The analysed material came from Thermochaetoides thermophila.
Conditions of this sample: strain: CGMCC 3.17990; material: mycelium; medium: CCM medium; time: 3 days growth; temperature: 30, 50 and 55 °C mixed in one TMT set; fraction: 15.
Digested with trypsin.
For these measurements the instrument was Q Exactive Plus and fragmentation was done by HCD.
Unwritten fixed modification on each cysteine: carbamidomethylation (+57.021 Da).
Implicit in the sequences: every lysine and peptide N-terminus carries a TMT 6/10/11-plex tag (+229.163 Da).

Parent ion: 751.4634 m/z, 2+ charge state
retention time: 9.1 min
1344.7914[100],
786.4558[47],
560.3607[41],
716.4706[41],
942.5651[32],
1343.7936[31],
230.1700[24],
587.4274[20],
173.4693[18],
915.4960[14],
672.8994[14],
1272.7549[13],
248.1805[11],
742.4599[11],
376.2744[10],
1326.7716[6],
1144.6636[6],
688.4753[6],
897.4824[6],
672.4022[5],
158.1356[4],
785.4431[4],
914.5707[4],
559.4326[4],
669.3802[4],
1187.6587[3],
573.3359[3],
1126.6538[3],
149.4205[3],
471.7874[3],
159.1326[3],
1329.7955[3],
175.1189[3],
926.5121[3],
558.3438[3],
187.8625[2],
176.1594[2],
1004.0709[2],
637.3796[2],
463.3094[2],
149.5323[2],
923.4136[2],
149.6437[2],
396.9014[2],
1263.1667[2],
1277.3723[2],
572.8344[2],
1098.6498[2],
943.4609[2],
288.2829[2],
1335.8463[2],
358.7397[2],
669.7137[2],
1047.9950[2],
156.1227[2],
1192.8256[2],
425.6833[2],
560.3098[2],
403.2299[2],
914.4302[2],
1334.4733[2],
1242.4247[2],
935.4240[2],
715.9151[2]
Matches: {"KEPEPSK": "probable"}
Modified residues: only the fixed ones
Elemental formula: C59[13C]12H119N12[15N]3O19
Calculated mass: 1500.9120 Da
Mass error: +0.1 ppm
Species: Chaetomium thermophilum
Precursor neutral mass: 1500.912 Da
Assigned peaks:
1344.7914[100] (unknown),
786.4558[47] (y5),
560.3607[41] (y3),
716.4706[41] (b2),
942.5651[32] (b4),
1343.7936[31] (unknown),
230.1700[24] (whole tag),
587.4274[20] (b1),
173.4693[18] (unknown),
915.4960[14] (y6),
672.8994[14] (unknown),
1272.7549[13] (unknown),
248.1805[11] (unknown),
742.4599[11] (precursor-H2O²⁺),
376.2744[10] (y1),
1326.7716[6] (unknown),
1144.6636[6] (unknown),
688.4753[6] (a2),
897.4824[6] (y6-H2O),
672.4022[5] (unknown),
158.1356[4] (unknown),
785.4431[4] (unknown),
914.5707[4] (a4),
559.4326[4] (a1),
669.3802[4] (unknown),
1187.6587[3] (unknown),
573.3359[3] (unknown),
1126.6538[3] (b6),
149.4205[3] (unknown),
471.7874[3] (b4²⁺),
159.1326[3] (unknown),
1329.7955[3] (unknown),
175.1189[3] (unknown),
926.5121[3] (unknown),
558.3438[3] (unknown),
187.8625[2] (unknown),
176.1594[2] (unknown),
1004.0709[2] (unknown),
637.3796[2] (unknown),
463.3094[2] (y2),
149.5323[2] (unknown),
923.4136[2] (unknown),
149.6437[2] (unknown),
396.9014[2] (unknown),
1263.1667[2] (unknown),
1277.3723[2] (unknown),
572.8344[2] (unknown),
1098.6498[2] (a6),
943.4609[2] (unknown),
288.2829[2] (unknown),
1335.8463[2] (unknown),
358.7397[2] (unknown),
669.7137[2] (unknown),
1047.9950[2] (unknown),
156.1227[2] (unknown),
1192.8256[2] (unknown),
425.6833[2] (unknown),
560.3098[2] (unknown),
403.2299[2] (unknown),
914.4302[2] (unknown),
1334.4733[2] (unknown),
1242.4247[2] (unknown),
935.4240[2] (unknown),
715.9151[2] (unknown)